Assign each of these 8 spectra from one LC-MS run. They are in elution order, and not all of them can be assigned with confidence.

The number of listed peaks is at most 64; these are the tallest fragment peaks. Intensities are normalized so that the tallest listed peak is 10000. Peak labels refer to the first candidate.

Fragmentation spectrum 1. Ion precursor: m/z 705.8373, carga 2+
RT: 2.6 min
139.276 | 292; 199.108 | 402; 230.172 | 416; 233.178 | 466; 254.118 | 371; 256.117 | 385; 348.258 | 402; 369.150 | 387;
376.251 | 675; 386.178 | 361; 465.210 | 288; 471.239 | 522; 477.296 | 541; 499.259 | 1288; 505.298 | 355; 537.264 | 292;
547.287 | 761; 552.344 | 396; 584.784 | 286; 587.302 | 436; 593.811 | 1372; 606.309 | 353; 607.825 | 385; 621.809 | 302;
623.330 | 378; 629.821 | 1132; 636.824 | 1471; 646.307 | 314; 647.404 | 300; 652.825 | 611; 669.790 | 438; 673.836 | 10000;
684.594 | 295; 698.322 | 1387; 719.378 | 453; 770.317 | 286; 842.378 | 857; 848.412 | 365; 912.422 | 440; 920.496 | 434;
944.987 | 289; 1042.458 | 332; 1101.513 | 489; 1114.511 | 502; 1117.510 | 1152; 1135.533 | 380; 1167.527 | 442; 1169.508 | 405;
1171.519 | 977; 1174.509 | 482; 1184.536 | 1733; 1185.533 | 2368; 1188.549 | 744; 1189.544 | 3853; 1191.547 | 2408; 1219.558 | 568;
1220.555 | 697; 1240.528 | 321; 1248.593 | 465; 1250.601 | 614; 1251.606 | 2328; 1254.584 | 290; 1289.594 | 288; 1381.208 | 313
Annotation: none
Top candidate: no peptide assigned

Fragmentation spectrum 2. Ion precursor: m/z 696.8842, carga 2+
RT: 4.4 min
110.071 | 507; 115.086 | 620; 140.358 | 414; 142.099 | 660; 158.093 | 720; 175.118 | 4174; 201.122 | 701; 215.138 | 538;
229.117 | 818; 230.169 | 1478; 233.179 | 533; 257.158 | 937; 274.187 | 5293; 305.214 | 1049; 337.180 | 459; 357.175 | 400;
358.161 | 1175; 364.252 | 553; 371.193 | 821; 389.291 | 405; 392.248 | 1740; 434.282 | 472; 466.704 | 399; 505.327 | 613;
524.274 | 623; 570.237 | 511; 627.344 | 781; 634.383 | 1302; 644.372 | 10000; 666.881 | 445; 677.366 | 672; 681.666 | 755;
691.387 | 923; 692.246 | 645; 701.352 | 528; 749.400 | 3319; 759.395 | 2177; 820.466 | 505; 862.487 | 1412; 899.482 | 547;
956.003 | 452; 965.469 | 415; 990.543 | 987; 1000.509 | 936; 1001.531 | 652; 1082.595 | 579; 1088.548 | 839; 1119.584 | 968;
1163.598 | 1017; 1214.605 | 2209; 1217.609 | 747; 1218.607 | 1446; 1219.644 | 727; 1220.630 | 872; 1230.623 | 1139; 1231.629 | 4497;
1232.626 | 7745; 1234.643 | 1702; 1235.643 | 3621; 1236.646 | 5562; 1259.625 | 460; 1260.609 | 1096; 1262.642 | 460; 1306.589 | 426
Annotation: 175.118: y_1 +R | 274.187: y_2 +V | 644.372: y_5 +IQE | 759.395: y_6 +D | 1001.531: y_8 +IE | 392.248: b_1 +[+304.2071]-S | 505.327: b_2 +I | 634.383: b_3 +E | 749.400: b_4 +D | 862.487: b_5 +I | 990.543: b_6 +Q | 1119.584: b_7 +E | 158.093: y_1-NH3 | 257.158: y_2-NH3 | 627.344: y_5-NH3 | 371.193: y_6-H2O++ | 364.252: a_1 | 201.122: internal-DI-CO | 229.117: internal-DI | 357.175: internal-DIQ | 358.161: internal-IED | 305.214: intact tag
Top candidate: [+304.2071]-SIEDIQEVR
Posterior probability: 99%
From protein: 1-phosphatidylinositol 4,5-bisphosphate phosphodiesterase delta-1 (PLCD1, P51178)

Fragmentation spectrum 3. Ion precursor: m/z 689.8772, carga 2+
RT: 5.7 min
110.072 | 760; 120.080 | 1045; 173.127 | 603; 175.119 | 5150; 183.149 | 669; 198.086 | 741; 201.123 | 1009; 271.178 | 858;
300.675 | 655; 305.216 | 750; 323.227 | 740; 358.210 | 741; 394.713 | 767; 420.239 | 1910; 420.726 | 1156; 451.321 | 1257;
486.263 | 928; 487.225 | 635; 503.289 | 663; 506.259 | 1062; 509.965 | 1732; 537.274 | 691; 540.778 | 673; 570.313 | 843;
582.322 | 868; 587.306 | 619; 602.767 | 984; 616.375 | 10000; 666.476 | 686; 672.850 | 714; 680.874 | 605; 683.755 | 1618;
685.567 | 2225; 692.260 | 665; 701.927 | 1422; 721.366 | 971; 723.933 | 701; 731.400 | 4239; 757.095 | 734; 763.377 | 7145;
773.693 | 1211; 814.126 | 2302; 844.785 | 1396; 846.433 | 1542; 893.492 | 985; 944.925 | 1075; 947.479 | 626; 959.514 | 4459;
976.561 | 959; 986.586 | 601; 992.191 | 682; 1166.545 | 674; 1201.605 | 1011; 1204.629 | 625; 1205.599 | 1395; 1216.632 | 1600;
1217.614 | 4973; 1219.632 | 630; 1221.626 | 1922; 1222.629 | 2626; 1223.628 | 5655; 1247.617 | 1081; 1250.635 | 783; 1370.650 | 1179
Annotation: 175.119: y_1 +R | 503.289: y_4 +QSI | 616.375: y_5 +L | 731.400: y_6 +D | 846.433: y_7 +D | 959.514: y_8 +I | 420.239: b_1 +[+304.2071]-D | 763.377: b_4 +IDD | 1204.629: b_8 | 271.178: y_2-NH3 | 358.210: y_3-NH3 | 486.263: y_4-NH3 | 680.874: precursor-H2O++
Top candidate: [+304.2071]-DIDDLQSIR
Posterior probability: 99%

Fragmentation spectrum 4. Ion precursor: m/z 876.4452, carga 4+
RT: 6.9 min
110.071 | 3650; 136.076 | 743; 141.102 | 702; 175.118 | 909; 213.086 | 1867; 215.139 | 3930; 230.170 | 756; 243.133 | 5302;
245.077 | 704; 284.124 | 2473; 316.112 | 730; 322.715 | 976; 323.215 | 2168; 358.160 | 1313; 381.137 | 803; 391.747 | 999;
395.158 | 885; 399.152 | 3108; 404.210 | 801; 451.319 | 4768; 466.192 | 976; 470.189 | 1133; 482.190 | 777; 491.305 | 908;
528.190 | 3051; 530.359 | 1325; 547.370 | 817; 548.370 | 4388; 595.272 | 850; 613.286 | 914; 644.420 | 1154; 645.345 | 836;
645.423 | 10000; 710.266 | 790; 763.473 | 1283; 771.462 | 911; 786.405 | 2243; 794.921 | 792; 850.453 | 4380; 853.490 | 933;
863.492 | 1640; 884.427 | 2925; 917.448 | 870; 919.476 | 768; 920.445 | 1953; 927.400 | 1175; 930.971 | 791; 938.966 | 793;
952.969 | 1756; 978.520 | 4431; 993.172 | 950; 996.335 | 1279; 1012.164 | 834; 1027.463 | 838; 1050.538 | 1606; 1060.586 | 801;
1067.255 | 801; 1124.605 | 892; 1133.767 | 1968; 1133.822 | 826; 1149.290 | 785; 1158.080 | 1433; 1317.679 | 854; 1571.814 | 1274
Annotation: 451.319: y_1 +K[+304.2071] | 548.370: y_2 +P | 645.423: y_3 +P | 323.215: y_3++ | 391.747: y_4++ +H | 645.345: y_8++ | 1571.814: y_11 +PGQ | 786.405: y_11++ | 917.448: y_13++ +FD | 850.453: y_17+++ | 993.172: y_21+++ | 243.133: b_2 +LE | 530.359: y_2-H2O | 215.139: a_2 | 213.086: internal-PD | 245.077: internal-DE | 284.124: internal-APD | 316.112: internal-ADE | 358.160: internal-DEL | 399.152: internal-PDAD | 528.190: internal-PDADE | 863.492: internal-PK[+304.2071]GEF | 978.520: internal-PK[+304.2071]GEFD | 110.071: imm H | 136.076: imm Y
Top candidate: LEAPDADELPK[+304.2071]GEFDPGQDTYQHPPK[+304.2071]
Posterior probability: 90%
From protein: Aconitate hydratase, mitochondrial (ACO2, Q99798)

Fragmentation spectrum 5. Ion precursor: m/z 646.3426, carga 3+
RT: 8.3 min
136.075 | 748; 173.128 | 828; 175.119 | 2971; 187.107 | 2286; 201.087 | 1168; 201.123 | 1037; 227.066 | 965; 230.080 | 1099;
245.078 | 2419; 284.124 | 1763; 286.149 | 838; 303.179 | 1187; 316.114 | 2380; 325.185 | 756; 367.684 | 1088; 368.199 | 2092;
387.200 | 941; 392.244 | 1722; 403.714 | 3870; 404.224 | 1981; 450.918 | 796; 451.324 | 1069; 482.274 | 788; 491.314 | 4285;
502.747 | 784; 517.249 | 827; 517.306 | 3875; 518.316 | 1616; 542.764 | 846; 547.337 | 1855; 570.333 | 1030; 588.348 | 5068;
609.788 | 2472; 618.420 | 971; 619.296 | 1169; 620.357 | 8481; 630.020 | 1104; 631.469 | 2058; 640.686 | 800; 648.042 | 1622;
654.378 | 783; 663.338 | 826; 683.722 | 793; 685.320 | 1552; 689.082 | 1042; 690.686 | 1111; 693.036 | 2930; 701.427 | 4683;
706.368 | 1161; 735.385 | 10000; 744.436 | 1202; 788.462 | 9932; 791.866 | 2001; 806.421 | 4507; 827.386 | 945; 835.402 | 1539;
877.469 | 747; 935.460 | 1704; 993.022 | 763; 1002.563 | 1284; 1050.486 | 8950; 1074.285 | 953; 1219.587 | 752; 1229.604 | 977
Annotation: 175.119: y_1 +R | 303.179: y_2 +Q | 404.224: y_3 +T | 517.306: y_4 +L | 588.348: y_5 +A | 701.427: y_6 +L | 788.462: y_7 +S | 1002.563: y_9 +DV | 392.244: b_1 +[+304.2071]-S | 491.314: b_2 +V | 620.357: b_3 +E | 735.385: b_4 +D | 806.421: b_5 +A | 935.460: b_6 +Q[+0.9840] | 1050.486: b_7 +D | 286.149: y_2-NH3 | 387.200: y_3-NH3 | 570.333: y_5-H2O | 1219.587: b_9-NH3 | 173.128: internal-SL-CO | 187.107: internal-VS | 201.087: internal-AQ[+0.9840] | 201.123: internal-SL | 227.066: internal-ED-H2O | 245.078: internal-ED | 316.114: internal-EDA
Top candidate: [+304.2071]-SVEDAQ[+0.9840]DVSLALTQR
Posterior probability: 99%
From protein: Collagen alpha-3(VI) chain (COL6A3, P12111)

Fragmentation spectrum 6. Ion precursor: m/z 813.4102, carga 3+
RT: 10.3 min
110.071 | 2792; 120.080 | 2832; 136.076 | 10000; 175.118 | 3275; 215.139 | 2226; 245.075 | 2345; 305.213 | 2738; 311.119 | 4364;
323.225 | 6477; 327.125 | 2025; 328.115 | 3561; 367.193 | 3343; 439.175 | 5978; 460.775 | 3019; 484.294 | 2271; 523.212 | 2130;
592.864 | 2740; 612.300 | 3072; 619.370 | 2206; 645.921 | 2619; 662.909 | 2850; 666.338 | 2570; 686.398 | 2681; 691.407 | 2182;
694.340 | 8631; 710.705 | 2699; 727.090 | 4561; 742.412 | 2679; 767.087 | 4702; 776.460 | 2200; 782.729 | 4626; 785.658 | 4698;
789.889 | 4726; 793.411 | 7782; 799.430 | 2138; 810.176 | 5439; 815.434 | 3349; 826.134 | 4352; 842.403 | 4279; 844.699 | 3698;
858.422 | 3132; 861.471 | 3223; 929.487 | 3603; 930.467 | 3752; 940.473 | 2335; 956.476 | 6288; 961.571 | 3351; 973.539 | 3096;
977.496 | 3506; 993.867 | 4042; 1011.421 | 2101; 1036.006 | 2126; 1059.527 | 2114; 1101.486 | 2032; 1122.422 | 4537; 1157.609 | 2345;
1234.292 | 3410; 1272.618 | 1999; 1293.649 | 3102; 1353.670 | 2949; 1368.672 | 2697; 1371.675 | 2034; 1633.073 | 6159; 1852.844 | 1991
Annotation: 175.118: y_1 +R | 686.398: y_6 | 815.434: y_7 +E | 930.467: y_8 +N[+0.9840] | 1157.609: y_10 +NI | 1272.618: y_11 +D | 694.340: b_3 +[+304.2071]-MEE | 793.411: b_4 +V | 956.476: b_5 +Y | 484.294: y_4-NH3 | 666.338: a_3 | 136.076: imm Y | 305.213: intact tag
Top candidate: [+304.2071]-MEEVYLPDNIN[+0.9840]EGQVQVR
Posterior probability: 75%
Other possibilities: [+304.2071]-MEEVYLPDN[+0.9840]INEGQVQVR - 25%
These differ only in where the modification sits.
From protein: Prostaglandin reductase 2 (PTGR2, Q8N8N7)

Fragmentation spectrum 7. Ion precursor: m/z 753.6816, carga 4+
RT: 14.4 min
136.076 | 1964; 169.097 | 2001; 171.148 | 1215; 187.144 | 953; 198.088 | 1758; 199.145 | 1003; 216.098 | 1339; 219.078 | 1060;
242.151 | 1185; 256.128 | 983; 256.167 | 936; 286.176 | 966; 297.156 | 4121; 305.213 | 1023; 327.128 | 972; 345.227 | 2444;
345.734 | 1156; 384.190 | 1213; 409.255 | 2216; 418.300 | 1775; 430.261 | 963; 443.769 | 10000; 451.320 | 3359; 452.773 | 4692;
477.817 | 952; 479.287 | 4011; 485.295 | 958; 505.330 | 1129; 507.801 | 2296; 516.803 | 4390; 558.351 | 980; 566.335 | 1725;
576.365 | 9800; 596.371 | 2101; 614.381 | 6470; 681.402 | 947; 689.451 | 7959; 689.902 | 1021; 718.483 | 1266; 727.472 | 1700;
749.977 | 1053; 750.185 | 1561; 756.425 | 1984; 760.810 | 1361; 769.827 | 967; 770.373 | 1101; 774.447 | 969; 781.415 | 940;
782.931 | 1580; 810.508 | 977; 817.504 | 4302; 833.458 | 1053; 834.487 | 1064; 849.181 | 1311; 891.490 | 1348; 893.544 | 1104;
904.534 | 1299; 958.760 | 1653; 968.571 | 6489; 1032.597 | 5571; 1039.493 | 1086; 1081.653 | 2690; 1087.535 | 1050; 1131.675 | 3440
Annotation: 451.320: y_1 +K[+304.2071] | 614.381: y_2 +Y | 727.472: y_3 +I | 810.508: y_4 +T[-18.0106] | 968.571: y_6 +GT | 1081.653: y_7 +L | 891.490: y_14++ | 418.300: b_1 +[+304.2071]-I | 505.330: b_2 +S | 576.365: b_3 +A | 689.451: b_4 +L | 817.504: b_5 +Q | 904.534: b_6 +S | 1032.597: b_8 +AG | 1131.675: b_9 +V | 596.371: y_2-H2O | 893.544: y_5-H2O | 558.351: b_3-H2O | 169.097: internal-PA | 171.148: internal-VV-CO | 198.088: internal-QS-H2O | 199.145: internal-VV | 216.098: internal-QS | 219.078: internal-SM | 242.151: internal-LQ | 256.128: internal-SPA | 256.167: internal-GVV | 286.176: internal-VVS | 297.156: internal-PAQ | 384.190: internal-SPAQ | 136.076: imm Y | 305.213: intact tag
Top candidate: [+304.2071]-ISALQSAGVVVSMSPAQLGTT[-18.0106]IYK[+304.2071]
Posterior probability: 75%
Other possibilities: [+304.2071]-ISALQSAGVVVSMSPAQLGT[-18.0106]TIYK[+304.2071] - 15%
These differ only in where the modification sits.
From protein: Succinate--CoA ligase [ADP/GDP-forming] subunit alpha, mitochondrial (SUCLG1, P53597)

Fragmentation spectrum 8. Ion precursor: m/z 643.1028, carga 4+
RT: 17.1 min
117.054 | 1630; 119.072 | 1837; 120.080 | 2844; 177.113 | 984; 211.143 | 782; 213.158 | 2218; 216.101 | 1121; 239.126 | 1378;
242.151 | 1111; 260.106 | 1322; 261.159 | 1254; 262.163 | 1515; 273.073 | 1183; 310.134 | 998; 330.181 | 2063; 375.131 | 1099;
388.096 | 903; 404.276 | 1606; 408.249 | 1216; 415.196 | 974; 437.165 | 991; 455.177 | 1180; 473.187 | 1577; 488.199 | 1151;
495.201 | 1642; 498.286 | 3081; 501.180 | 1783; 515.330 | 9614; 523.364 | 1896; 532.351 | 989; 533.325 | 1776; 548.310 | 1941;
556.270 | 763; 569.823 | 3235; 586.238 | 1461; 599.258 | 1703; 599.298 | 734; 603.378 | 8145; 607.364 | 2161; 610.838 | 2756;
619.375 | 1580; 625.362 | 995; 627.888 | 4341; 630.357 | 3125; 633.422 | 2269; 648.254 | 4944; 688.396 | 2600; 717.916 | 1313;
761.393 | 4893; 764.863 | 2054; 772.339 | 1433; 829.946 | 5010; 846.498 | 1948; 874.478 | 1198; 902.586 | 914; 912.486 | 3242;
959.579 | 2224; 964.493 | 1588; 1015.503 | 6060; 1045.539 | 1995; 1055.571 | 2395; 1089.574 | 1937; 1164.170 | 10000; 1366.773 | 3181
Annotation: 515.330: y_4 | 630.357: y_5 +D | 761.393: y_6 +M | 874.478: y_7 +L | 1089.574: y_9 +TN | 603.378: b_4 | 1045.539: y_18-H2O++ | 1055.571: b_8-NH3 | 242.151: internal-VAA | 120.080: imm F
Top candidate: [+304.2071]-GVAALQNNFFITNLMDVLQR isolated at M+1
Posterior probability: 90%
From protein: Tripartite motif-containing protein 2 (TRIM2, Q9C040)

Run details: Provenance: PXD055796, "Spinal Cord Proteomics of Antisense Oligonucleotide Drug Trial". The origin of the sample is Homo sapiens. Sample details: run type: fraction series; material: spinal cord tissue; extract: high-pH reversed-phase peptide fraction; fraction: 43. Enzymatic digestion was performed using trypsin. Acquisition: HCD on Orbitrap Astral.